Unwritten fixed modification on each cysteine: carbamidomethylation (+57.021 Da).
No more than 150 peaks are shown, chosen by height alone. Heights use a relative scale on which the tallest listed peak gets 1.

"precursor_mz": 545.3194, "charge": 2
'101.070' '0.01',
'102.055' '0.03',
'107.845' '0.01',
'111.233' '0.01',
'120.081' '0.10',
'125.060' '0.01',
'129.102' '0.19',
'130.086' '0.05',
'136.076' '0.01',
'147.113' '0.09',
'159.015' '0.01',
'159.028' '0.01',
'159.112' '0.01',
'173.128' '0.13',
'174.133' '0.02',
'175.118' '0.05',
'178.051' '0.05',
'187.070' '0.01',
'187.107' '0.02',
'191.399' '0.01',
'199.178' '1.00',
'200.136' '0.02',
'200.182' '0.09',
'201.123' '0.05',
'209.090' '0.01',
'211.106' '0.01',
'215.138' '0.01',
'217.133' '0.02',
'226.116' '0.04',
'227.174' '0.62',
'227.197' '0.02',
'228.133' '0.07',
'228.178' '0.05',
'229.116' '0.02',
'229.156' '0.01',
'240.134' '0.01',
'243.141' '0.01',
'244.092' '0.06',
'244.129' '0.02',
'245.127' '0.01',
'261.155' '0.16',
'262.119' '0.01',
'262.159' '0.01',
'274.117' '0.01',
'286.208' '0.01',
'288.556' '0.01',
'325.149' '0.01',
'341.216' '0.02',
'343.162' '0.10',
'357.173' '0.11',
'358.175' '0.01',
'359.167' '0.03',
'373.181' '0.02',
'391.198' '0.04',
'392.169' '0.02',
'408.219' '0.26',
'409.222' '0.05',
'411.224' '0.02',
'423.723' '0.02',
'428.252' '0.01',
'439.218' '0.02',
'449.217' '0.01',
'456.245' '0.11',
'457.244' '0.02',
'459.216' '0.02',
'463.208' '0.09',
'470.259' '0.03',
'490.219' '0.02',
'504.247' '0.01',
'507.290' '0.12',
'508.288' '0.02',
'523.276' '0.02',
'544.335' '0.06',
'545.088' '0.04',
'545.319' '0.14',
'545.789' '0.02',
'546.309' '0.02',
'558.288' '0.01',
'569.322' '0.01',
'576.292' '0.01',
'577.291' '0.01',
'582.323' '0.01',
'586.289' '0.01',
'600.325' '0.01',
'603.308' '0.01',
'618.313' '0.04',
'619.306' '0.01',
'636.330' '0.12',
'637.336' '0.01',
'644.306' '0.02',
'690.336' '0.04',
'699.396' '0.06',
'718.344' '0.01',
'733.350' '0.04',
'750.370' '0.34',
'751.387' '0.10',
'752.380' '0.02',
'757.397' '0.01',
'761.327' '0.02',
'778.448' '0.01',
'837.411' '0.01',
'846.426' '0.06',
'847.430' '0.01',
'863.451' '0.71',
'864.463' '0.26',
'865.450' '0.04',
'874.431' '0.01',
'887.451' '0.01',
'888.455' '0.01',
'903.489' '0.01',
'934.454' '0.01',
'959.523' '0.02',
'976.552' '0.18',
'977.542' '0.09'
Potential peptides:
#1 ILLNEVFNK - almost certain
Chemical formula: C51H84N12O14; Monoisotopic mass: 1088.6230 Da; Precursor error: +1.1 ppm; Intensity explained: 78%; Protein match: Sporulation initiation phosphotransferase F (spo0F, P06628)
Fragment ions:
199.178	a2
863.451	y7
227.174	b2
750.370	y6
408.219	y3
864.463	y7 iso1
129.102	y1-H2O
976.552	y8
261.155	y2
545.319	precursor++
636.330	y5
507.290	y4
357.173	internal-LNE
456.245	internal-LNEV
120.081	immonium F
343.162	internal-NEV
200.182	a2 iso1
147.113	y1
228.133	internal-LN
244.092	internal-NE
846.426	y7-NH3
201.123	internal-EV-CO
409.222	y3 iso1
130.086	y1-NH3
228.178	b2 iso1
733.350	y6-NH3
391.198	y3-NH3
618.313	y5-H2O
470.259	internal-LLNE
102.055	immonium E
457.244	internal-LNEV iso1
341.216	internal-LLN
229.116	internal-EV
200.136	internal-LN-CO
244.129	y2-NH3
959.523	y8-NH3
508.288	y4 iso1
423.723	y7-NH3++
637.336	y5 iso1
847.430	y7-NH3 iso1
358.175	internal-LNE iso1
211.106	internal-EV-H2O
262.119	internal-FN
619.306	y5-NH3
262.159	y2 iso1
325.149	internal-NEV-H2O
Another precursor seems to contribute: KGDIVSVPFNIACGR, charge 3, m/z 544.96; its peaks: y1 175.118, y3 392.169, y4 463.208, y5 576.292, y6 690.336, b7 699.396, y8 934.454

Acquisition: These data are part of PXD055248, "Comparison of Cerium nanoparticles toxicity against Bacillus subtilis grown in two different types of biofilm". The sample comes from Bacillus subtilis. Sample details: strain: NCIB3610. Proteolysis was carried out with trypsin. Instrument used: Q Exactive.